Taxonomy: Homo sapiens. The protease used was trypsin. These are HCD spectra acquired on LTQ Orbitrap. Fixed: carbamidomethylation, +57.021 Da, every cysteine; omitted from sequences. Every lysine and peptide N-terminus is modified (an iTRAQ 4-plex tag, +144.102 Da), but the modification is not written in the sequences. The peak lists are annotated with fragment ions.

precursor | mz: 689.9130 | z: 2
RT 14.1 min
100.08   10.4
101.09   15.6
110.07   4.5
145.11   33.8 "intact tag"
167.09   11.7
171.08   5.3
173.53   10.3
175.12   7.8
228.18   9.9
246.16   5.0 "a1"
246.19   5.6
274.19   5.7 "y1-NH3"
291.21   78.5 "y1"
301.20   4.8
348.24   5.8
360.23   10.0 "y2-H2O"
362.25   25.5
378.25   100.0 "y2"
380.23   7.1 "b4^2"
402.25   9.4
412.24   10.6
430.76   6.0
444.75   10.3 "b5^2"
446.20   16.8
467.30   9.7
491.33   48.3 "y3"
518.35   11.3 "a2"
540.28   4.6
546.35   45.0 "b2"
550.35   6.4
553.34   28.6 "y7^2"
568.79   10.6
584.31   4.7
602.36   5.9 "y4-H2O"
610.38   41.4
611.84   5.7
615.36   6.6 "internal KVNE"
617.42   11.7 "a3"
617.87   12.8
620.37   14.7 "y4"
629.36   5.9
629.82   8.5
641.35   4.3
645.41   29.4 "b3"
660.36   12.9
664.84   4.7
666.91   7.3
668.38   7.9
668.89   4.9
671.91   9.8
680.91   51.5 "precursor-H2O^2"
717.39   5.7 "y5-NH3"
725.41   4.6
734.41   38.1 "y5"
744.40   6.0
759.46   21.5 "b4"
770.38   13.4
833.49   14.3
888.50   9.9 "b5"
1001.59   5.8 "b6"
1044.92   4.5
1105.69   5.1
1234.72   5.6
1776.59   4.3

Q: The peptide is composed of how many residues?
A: It contains 8 residues.

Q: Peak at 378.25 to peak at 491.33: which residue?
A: The gap equals 113.08 and corresponds to leucine or isoleucine (L/I), which has a residue mass of 113.08.

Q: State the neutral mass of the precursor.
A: 1377.811 Da, found by subtracting 1.00728 from the m/z and multiplying the difference by 2.

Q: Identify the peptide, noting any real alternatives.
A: EKVNELSK
Confidence in the match: 0.99